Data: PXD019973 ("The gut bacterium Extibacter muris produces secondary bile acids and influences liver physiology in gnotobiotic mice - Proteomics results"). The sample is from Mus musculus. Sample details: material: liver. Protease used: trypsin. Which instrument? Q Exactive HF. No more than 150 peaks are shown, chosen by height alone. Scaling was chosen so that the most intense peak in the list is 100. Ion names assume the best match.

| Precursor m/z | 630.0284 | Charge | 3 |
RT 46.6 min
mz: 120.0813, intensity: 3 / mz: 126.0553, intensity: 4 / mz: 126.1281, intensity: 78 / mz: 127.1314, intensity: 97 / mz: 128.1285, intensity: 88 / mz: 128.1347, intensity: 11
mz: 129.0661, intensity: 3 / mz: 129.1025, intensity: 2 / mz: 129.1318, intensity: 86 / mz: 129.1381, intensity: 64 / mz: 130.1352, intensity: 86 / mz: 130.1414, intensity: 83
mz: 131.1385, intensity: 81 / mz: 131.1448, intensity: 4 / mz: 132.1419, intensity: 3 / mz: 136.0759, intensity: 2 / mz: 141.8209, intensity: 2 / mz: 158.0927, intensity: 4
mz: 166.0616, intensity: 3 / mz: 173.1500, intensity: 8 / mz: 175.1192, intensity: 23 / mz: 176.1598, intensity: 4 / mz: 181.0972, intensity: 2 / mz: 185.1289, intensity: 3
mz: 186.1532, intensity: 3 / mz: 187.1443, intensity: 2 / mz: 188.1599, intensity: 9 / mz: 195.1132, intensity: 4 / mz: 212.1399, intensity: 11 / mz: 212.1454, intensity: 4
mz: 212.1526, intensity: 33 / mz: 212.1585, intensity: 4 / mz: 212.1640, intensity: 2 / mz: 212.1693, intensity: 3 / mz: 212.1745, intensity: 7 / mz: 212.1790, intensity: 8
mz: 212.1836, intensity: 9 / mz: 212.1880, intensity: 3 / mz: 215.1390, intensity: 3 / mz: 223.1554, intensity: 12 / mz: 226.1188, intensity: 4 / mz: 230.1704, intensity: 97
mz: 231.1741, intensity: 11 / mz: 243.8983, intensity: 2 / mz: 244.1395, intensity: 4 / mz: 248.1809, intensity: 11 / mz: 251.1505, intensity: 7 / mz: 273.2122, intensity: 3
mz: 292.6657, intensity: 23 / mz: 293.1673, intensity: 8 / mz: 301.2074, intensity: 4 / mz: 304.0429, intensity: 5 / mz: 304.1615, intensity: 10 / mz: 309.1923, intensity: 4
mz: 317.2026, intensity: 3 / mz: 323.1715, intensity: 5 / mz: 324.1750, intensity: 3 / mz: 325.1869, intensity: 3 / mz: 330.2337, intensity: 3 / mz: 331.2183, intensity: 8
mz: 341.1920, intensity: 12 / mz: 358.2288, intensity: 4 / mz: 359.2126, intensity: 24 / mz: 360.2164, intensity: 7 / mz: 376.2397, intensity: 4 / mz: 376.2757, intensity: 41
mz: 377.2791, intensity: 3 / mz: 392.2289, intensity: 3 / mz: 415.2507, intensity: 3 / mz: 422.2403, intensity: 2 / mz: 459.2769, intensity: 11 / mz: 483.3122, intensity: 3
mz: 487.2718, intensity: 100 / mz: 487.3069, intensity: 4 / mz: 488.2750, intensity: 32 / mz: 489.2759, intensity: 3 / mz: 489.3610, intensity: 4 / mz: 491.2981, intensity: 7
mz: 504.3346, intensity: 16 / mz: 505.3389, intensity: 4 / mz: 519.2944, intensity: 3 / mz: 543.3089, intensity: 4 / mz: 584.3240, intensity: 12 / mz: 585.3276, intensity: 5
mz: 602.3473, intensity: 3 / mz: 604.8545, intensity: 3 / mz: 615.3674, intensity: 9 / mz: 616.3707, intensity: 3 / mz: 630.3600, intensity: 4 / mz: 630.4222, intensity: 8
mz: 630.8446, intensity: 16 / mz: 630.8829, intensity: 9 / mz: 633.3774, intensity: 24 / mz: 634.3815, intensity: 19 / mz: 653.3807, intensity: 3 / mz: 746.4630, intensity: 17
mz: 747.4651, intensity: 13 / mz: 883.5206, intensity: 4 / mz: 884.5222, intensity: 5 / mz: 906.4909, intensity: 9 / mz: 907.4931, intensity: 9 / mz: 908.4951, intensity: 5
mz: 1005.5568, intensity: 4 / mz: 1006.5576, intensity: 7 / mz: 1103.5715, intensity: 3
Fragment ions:
* 376.28 = y1
* 504.33 = y2
* 633.38 = y3
* 746.46 = y4
* 883.52 = y5
* 359.21 = b1
* 487.27 = b2
* 584.32 = b3
* 906.49 = b6
* 1005.56 = b7
* 487.31 = y2-NH3
* 615.37 = y3-H2O
* 331.22 = a1
* 459.28 = a2
* 323.17 = internal QPP
* 325.19 = internal PQV
* 422.24 = internal PPQV
* 519.29 = internal PPPQV
* 230.17 = cleaved tag
* 126.13 = reporter
* 127.13 = reporter
* 128.13 = reporter
* 128.13 = reporter
* 129.13 = reporter
* 129.14 = reporter
* 130.14 = reporter
* 130.14 = reporter
* 131.14 = reporter
* 131.14 = reporter
* 132.14 = reporter M+1
* 231.17 = cleaved tag M+1
* 360.22 = b1 M+1
* 377.28 = y1 M+1
* 488.28 = b2 M+1
* 489.28 = b2 M+2
* 505.34 = y2 M+1
* 585.33 = b3 M+1
* 616.37 = y3-H2O M+1
* 634.38 = y3 M+1
* 747.47 = y4 M+1
* 907.49 = b6 M+1
* 908.50 = b6 M+2
Peptide: (+229.16)-EQPPPQVHIEQK(+229.16) (prob. 0.99)
Modifications: a TMT 6/10/11-plex tag on the N-terminus and a TMT 6/10/11-plex tag on K12; Molecular formula: C79[13C]8H140N20[15N]2O24; Calculated mass: 1887.0620 Da; Error: +0.7 ppm; Backbone bonds with an ion: 9 of 11; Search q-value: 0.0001; Neutral mass: 1887.063 Da